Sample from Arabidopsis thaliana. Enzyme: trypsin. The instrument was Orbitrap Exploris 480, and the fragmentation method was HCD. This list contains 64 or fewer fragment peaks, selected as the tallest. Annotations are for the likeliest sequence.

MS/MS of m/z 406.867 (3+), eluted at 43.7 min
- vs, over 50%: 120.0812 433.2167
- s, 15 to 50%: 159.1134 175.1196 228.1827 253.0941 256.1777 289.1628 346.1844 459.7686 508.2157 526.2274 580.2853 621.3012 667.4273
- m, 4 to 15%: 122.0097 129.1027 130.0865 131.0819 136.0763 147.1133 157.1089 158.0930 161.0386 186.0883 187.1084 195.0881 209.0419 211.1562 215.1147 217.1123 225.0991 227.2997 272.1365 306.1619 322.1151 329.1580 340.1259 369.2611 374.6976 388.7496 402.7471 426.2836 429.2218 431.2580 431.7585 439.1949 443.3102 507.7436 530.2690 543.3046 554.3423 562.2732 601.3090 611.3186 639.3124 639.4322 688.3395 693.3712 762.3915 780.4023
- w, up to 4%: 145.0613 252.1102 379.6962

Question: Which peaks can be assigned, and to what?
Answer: imm F = 120.0812; int(SG) = 145.0613; y1-H2O = 157.1089; y1-NH3 = 158.0930; a2 = 159.1134; y1 = 175.1196; b2 = 187.1084; y2-NH3 = 215.1147; y5^2 = 217.1123; int(HS) = 225.0991; int(DH) = 253.0941; y3-NH3 = 272.1365; y3 = 289.1628; int(DHS-H2O) = 322.1151; y4-NH3 = 329.1580; int(DHS) = 340.1259; y4 = 346.1844; y5 = 433.2167; b4 = 439.1949; y10-H2O^2 = 507.7436; b5-H2O = 508.2157; b5 = 526.2274; y6-H2O = 562.2732; y6 = 580.2853; a6 = 611.3186; b6-H2O = 621.3012; b6 = 639.3124; y7 = 693.3712; y8-H2O = 762.3915; y8 = 780.4023

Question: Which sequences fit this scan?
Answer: SVDHSLFSGGGR - confident, 99%

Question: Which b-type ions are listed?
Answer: b2, b4, b5 and b6.

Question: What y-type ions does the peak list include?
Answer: y1, y3, y4, y5, y6, y7 and y8.

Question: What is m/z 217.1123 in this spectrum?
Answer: The m/z 217.1123 peak is y5^2, meaning the last 5 residues (SGGGR), charge 2+.

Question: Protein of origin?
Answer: Zinc finger CCCH domain-containing protein 30 (At2g41900, P93755), residues 544 to 555; it is shared, with other genes numbering 3.